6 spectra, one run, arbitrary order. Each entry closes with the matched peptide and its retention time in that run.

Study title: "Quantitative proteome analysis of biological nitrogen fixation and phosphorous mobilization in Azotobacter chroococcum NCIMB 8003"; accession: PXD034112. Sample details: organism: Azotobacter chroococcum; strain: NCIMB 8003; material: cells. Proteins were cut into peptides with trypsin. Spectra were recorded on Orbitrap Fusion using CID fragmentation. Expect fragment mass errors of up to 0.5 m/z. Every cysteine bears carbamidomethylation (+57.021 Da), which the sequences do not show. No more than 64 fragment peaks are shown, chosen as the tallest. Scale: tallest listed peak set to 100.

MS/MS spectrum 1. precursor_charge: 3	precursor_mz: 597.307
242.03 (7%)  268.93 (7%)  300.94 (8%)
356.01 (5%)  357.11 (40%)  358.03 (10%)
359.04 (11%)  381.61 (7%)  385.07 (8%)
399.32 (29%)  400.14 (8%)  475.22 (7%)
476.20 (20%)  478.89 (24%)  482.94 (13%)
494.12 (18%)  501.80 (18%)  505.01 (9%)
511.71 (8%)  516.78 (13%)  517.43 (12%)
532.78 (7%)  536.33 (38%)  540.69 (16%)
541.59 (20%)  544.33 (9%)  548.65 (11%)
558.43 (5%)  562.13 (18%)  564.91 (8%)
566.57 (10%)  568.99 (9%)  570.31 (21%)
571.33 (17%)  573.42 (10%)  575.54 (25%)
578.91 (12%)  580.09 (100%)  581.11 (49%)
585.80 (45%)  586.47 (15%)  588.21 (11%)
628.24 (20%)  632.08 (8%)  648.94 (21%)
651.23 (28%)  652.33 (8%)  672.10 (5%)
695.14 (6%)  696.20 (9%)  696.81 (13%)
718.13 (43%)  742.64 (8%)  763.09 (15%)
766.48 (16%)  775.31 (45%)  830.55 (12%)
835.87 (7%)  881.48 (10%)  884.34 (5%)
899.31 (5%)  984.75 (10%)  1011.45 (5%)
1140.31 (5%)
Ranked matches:
1. LQDHFKANGKDHHSR [0.99]
Annotation: b2 242.03, y4++ 268.93, b3 357.11, b3 13C 358.03, b6++ 385.07, y3 399.32, y3 13C 400.14, b4-H2O or y8++ 476.20, y12+++ 478.89, b4 494.12, y4 536.33, b10++ 570.31, y10++ 575.54, b11++ 628.24, y11++ 648.94, y5 651.23, y5 13C 652.33, b12++ 696.81, y13++ 775.31, b9 1011.45
Recorded at 15.9 min

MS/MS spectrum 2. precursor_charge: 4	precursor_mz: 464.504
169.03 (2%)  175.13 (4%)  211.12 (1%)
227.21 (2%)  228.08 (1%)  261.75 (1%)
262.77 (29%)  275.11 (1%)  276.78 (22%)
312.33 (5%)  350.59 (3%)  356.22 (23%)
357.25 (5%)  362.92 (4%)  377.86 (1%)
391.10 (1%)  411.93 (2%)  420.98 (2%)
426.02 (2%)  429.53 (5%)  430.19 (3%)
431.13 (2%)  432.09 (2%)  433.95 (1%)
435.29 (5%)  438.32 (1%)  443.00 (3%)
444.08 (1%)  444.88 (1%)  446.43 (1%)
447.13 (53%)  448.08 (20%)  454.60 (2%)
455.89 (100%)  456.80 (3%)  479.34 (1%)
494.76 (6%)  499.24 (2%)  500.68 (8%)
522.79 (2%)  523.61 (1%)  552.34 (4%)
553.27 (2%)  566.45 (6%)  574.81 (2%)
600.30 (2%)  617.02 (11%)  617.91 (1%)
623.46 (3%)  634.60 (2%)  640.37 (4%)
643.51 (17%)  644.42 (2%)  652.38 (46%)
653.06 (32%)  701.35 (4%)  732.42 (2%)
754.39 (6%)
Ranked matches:
1. RAQPVATSSVSTEHEKK [0.99]
Annotation: b4++ 227.21, b5++ 276.78, b6++ 312.33, b3 356.22, b3 13C 357.25, b7++ 362.92, b5 552.34, b5 13C 553.27, y10++ 566.45, y11++ 617.02, b6 623.46, y12-H2O++ 643.51, y12++ 652.38, y6-NH3 754.39
Recorded at 18.0 min

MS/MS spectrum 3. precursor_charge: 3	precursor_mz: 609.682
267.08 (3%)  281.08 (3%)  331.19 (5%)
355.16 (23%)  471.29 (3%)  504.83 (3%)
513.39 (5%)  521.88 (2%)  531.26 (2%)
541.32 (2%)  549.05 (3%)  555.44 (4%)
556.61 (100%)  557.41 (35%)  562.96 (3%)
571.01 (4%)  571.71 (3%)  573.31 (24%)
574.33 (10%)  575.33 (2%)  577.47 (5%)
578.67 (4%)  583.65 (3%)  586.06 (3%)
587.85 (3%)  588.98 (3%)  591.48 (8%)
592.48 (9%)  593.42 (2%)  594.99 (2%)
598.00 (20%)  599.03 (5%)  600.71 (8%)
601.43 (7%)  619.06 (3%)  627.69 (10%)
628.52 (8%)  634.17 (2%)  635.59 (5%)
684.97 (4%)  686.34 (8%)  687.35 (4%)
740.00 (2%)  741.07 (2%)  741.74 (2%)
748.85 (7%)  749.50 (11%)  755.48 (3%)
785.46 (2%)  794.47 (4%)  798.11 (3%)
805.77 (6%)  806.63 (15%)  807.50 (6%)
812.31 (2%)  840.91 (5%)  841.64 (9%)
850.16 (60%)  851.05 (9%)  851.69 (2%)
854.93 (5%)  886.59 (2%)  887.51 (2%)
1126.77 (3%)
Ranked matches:
1. KSDQVVRGATVLPNGTGK [0.99]
Annotation: b3 331.19, b10++ 521.88, y6 573.31, y6 13C 574.33, y12++ 586.06, b12++ 627.69, y13++ 635.59, y14++ 684.97, y7 686.34, y7 13C 687.35, y8 785.46, y16++ 806.63, y17++ 850.16, y9 886.59
Recorded at 30.0 min

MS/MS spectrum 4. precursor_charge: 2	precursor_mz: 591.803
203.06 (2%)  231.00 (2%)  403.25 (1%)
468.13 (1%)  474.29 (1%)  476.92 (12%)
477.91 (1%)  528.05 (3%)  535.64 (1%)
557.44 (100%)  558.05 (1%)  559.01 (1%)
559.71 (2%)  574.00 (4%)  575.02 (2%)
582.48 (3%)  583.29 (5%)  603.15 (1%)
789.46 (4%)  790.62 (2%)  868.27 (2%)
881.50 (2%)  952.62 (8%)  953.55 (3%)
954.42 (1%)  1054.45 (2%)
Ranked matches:
1. MVYGEEAKAGK [0.99]
Annotation: b2 231.00, y4 403.25, y9++ 476.92, y8 789.46, y8 13C 790.62, y9 952.62, y9 13C 953.55
Recorded at 22.8 min

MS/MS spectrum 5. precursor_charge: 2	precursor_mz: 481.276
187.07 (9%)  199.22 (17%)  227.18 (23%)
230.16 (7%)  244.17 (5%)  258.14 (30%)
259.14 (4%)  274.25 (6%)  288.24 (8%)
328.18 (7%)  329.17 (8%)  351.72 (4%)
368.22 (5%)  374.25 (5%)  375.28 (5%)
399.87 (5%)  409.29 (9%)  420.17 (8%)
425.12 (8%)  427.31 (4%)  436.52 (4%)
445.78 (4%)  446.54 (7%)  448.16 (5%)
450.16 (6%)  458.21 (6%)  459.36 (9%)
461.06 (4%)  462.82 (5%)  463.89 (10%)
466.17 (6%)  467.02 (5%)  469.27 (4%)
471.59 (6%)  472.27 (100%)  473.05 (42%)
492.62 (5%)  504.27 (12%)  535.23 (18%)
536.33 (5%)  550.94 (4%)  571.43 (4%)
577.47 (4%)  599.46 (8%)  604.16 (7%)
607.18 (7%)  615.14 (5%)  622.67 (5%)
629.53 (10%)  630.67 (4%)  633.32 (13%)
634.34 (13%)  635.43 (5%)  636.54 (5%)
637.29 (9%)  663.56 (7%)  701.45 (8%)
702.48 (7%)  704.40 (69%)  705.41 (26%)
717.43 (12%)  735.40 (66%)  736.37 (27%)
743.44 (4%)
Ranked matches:
1. ILTVDGTSR [0.99]
Annotation: a2 199.22, b2 227.18, y2-H2O 244.17, b3 328.18, b4-H2O 409.29, y4 420.17, b4 427.31, p-H2O++ 472.27, y5 535.23, y5 13C 536.33, b6 599.46, y6 634.34, y6 13C 635.43, y7-H2O 717.43, y7 735.40, y7 13C 736.37
Recorded at 34.5 min

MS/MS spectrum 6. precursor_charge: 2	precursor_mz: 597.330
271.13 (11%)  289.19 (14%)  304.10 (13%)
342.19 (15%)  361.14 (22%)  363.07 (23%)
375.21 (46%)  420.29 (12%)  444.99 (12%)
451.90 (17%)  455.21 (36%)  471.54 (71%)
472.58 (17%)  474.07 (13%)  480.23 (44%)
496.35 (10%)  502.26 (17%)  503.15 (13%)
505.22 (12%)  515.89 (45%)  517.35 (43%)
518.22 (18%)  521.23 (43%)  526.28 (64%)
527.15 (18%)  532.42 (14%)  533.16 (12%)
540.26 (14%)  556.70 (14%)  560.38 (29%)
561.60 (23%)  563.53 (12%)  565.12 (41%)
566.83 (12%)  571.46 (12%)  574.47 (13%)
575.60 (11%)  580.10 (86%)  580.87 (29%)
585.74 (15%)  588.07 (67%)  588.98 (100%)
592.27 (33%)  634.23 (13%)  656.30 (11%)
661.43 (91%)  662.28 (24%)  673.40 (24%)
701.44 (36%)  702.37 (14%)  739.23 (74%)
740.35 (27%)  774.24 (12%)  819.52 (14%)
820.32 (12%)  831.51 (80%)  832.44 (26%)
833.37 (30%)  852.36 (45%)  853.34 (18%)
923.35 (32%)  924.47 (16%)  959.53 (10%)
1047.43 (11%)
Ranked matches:
1. YAQGLTGKPMK [0.99]
Annotation: b3 363.07, y3 375.21, b4 420.29, y9++ 480.23, y10++ 515.89, b5 533.16, y5 560.38, p-H2O++ 588.07, b6 634.23, y6 661.43, y6 13C 662.28, b7-H2O 673.40, b8 819.52, y8 831.51, y8 13C 832.44, y9 959.53, b10 1047.43
Recorded at 25.9 min